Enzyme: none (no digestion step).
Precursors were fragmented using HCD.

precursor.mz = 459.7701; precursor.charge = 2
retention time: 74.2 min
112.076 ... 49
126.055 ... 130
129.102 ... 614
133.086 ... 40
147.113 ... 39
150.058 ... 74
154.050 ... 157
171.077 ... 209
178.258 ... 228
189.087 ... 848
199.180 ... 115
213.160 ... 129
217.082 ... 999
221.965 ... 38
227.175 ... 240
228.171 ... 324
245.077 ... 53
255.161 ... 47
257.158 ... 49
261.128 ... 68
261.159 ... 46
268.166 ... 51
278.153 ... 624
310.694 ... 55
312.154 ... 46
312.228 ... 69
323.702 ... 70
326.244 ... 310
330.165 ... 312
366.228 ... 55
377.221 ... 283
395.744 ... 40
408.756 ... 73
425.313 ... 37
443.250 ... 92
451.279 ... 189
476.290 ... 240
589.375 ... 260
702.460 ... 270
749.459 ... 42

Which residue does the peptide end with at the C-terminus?
Methionine, written M.

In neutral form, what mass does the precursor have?
The calculation (m/z − 1.00728) × 2 returns 917.526 Da.

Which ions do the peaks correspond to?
[(150.058, "y1 +M"), (278.153, "y2 +K"), (377.221, "y3 +V"), (476.290, "y4 +V"), (589.375, "y5 +L"), (702.460, "y6 +L"), (217.082, "b2 +SE"), (330.165, "b3 +L"), (443.250, "b4 +L"), (261.128, "y2-17"), (312.154, "b3-18"), (189.087, "a2"), (199.180, "internal LL-28"), (213.160, "internal LV"), (227.175, "internal LL"), (228.171, "internal VK"), (312.228, "internal LVV"), (326.244, "internal LLV"), (425.313, "internal LLVV")]

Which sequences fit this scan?
SELLVVKM [0.99]

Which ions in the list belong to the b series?
b2, b3 and b4.

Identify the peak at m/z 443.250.
m/z 443.250: b4, the first 4 residues (SELL), charge 1+.